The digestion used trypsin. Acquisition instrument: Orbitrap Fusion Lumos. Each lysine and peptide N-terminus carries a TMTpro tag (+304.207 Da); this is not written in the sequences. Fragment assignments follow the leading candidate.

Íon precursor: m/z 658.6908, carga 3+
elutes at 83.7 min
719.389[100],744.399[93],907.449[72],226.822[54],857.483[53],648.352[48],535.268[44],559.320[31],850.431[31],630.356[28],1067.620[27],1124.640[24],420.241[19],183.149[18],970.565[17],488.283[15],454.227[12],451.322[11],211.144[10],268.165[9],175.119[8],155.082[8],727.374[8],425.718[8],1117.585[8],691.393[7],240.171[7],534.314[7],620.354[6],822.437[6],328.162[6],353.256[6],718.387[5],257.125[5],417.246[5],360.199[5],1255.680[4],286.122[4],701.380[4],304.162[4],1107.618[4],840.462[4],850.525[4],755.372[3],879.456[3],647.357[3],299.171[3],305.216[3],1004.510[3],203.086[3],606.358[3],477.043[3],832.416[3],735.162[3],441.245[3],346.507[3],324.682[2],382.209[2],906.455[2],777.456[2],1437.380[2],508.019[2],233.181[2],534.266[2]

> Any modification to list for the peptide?
No, there is none to report.

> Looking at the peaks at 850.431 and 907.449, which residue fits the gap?
Spacing 57.018 -> glycine (G), residue mass 57.021.

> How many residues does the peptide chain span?
16 residues in total.

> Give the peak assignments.
719.39  b_4
744.40  y_7
907.45  b_6
857.48  y_8
648.35  b_3
535.27  b_2
559.32  y_5
850.43  b_5
630.36  y_6
1067.62  y_10
1124.64  y_11
420.24  b_1
183.15  internal-PL-CO
970.57  y_9
488.28  y_4
211.14  internal-PL
268.17  internal-GPL
175.12  y_1
155.08  internal-GP
727.37  y_7-NH3
1117.59  b_8
691.39  a_4
534.31  y_10 2+
620.35  a_3
822.44  a_5
328.16  internal-NAAA
257.13  internal-NAA
417.25  y_3
1255.68  y_12
286.12  internal-MGP
701.38  b_4-H2O
304.16  y_2
1107.62  y_11-NH3
840.46  y_8-NH3
879.46  a_6
299.17  internal-INA
305.22  cleaved tag
1004.51  b_7
203.09  internal-AM
832.42  b_5-H2O

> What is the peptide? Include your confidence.
DDIAMGPLINAAALER, probability 99%

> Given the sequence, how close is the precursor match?
The mass error is -3.6 ppm, as the calculated m/z is 658.6932.

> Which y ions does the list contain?
y1, y2, y3, y4, y5, y6, y7, y8, y9, y10, y11 and y12.